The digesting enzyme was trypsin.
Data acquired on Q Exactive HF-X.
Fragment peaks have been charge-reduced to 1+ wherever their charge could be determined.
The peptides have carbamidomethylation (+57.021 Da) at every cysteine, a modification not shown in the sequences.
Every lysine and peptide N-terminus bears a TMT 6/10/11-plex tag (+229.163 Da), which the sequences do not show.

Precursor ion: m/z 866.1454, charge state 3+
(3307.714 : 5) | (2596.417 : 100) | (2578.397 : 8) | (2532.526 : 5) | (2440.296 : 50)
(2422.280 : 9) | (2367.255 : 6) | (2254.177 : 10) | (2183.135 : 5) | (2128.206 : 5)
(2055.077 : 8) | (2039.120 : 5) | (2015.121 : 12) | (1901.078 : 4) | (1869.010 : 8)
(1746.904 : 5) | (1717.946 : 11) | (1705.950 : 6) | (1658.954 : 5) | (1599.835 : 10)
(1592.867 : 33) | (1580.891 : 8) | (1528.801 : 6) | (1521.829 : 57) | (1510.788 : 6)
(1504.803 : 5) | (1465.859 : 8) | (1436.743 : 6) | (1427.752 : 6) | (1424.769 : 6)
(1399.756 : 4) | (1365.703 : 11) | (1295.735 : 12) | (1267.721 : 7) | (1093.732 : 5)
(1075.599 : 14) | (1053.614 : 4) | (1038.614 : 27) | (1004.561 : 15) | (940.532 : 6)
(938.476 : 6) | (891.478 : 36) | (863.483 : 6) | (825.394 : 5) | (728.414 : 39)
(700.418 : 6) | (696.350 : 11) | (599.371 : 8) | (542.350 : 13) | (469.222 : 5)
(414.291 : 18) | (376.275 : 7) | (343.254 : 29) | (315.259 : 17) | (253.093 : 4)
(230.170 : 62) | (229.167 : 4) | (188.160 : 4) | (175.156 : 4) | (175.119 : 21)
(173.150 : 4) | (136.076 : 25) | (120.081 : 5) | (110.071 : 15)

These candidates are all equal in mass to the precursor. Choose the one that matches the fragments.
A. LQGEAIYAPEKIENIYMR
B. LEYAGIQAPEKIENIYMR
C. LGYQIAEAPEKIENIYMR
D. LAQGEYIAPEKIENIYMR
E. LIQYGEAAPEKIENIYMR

(D)

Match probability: 99%
Explained peaks: imm(Y) at 136.076 | y1 at 175.119 | whole tag at 230.170 | a1 at 315.259 | b1 at 343.254 | b2 at 414.291 | y3 at 469.222 | b3 at 542.350 | b4 at 599.371 | y5 at 696.350 | a5 at 700.418 | b5 at 728.414 | y6 at 825.394 | a6 at 863.483 | b6 at 891.478 | y7 at 938.476 | internal PEKIEN at 940.532 | b7 at 1004.561 | b8 at 1075.599 | y8 at 1295.735 | y9 at 1424.769 | y10-NH3 at 1504.803 | y10 at 1521.829 | y11 at 1592.867 | b11 at 1658.954 | y12 at 1705.950 | y13 at 1869.010 | b13 at 1901.078 | b14 at 2015.121 | y15 at 2055.077 | b15 at 2128.206 | y16 at 2183.135 | y17 at 2254.177 | prec at 2596.417